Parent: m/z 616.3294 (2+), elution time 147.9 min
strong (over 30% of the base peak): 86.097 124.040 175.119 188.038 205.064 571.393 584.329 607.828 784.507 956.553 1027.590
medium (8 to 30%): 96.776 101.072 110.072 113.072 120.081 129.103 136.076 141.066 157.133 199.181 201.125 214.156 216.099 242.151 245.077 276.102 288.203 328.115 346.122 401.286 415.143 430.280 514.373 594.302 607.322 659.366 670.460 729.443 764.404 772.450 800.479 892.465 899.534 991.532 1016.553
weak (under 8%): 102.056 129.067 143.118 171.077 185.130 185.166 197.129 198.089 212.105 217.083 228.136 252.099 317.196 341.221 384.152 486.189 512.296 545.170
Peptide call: GM(ox)AGDNVGLLLR 0.99
Mods: oxidation on M2 | Share of listed intensity explained: 58% | Termini: one end was not made by the enzyme
Assignments: 175.119 -> y1 | 288.203 -> y2 | 401.286 -> y3 | 514.373 -> y4 | 571.393 -> y5 | 670.460 -> y6 | 784.507 -> y7 | 899.534 -> y8 | 956.553 -> y9 | 1027.590 -> y10 | 205.064 -> b2 | 276.102 -> b3 | 141.066 -> b2-CH4SO | 212.105 -> b3-CH4SO | 384.152 -> b5-CH4SO | 545.170 -> b6-NH3 | 584.329 -> prec-CH4SO²⁺ | 607.322 -> prec-H2O²⁺ | 101.072 -> internal AG-CO | 129.067 -> internal AG | 86.097 -> imm(L/I) | 607.828 -> prec-H2O²⁺ M+1

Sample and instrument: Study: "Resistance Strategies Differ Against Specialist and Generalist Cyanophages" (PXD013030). Recorded for this sample: organism: Synechococcus; treatment: cyanophage infection. The enzyme used for digestion was trypsin. Instrument: Q Exactive, HCD.